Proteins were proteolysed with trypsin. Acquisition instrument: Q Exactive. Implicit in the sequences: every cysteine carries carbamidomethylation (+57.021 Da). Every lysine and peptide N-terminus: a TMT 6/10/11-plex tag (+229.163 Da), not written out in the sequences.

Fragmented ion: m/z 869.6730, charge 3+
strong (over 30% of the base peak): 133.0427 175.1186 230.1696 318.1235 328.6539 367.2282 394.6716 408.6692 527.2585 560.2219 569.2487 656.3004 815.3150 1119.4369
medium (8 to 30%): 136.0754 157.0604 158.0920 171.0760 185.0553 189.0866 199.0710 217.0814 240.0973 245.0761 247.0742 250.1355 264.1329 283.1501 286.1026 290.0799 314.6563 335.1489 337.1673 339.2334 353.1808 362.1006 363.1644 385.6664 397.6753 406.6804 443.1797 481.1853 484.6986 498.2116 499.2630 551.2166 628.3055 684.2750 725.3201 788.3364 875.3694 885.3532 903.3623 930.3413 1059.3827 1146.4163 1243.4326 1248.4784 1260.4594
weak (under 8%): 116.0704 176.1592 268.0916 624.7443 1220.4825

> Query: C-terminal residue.
Arginine, symbol R.

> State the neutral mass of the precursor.
2605.997 Da, calculated as (m/z − 1.00728) × 3.

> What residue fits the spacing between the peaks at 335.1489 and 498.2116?
Observed difference: 163.0627. Matching residue: tyrosine (Y). Residue mass: 163.0633.

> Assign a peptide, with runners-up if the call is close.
{"HCECSTDEVNSEDMDAYCR": "99%"}

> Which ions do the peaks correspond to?
569.2487: y4; 656.3004: b3; 367.2282: b1; 175.1186: y1; 408.6692: b4++; 815.3150: y6; 133.0427: C(cam) immonium; 230.1696: tag ion; 560.2219: b7++; 328.6539: b3++; 1119.4369: b7; 527.2585: b2; 318.1235: y2-NH3; 930.3413: y7; 684.2750: y5; 217.0814: internal TD; 339.2334: a1; 245.0761: internal DE; 1146.4163: y9; 1260.4594: y10; 628.3055: a3; 136.0754: Y immonium; 498.2116: y3; 171.0760: internal ST-H2O; 1248.4784: b8; 335.1489: y2; 551.2166: b7-H2O++; 264.1329: b2++; 443.1797: b5-H2O++; 1243.4326: y10-NH3; 903.3623: b5; 481.1853: y3-NH3; 189.0866: internal ST; 158.0920: y1-NH3; 1059.3827: y8; 499.2630: a2; 362.1006: internal DMD; 247.0742: internal DM; 290.0799: internal CE; 875.3694: a5; 199.0710: internal TD-H2O; 885.3532: b5-H2O; 624.7443: b8++; 1220.4825: a8

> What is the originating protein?
Integrin beta-1 (ITGB1, P05556), residues 499 to 517.

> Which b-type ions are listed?
b1, b2, b3, b4, b5, b7 and b8.

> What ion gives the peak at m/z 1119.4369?
The ion observed at m/z 1119.4369 is b7. It represents the first 7 residues (HCECSTD), charge 1+.

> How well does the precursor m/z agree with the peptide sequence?
Error -0.3 ppm vs. calculated m/z 869.6733.